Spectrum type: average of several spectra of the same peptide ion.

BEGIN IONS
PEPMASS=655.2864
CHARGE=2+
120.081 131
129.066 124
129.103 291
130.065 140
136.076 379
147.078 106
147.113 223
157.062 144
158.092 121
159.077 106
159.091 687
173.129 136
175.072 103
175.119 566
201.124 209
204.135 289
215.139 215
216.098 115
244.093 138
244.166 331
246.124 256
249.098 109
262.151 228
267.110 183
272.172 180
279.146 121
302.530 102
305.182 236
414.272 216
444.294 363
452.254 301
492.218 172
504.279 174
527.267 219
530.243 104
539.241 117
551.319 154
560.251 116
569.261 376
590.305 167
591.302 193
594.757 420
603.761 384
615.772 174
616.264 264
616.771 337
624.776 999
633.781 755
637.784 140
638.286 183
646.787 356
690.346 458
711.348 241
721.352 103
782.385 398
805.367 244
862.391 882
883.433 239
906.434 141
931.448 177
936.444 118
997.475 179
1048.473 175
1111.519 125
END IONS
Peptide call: SSSWGDGEIESR
Posterior probability: 0.99
Mods: none
Chemical formula: C53H80N16O23
Calculated monoisotopic mass: 1308.5582 Da
Matched intensity: 25%
Backbone bonds with an ion: 8 of 11
Order not shown by the fragments: G7-E8, I9-E10
Peak assignments:
ion	m/z
y1	175.119
y2	262.151
y4	504.279
y6	690.346
y7	805.367
y8	862.391
y9	1048.473
b2	175.072
y1-NH3	158.092
b2-H2O	157.062
b3-H2O	244.093
a2	147.078
imm. W	159.091

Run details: The origin of the sample is Escherichia coli. Fragmentation used: HCD.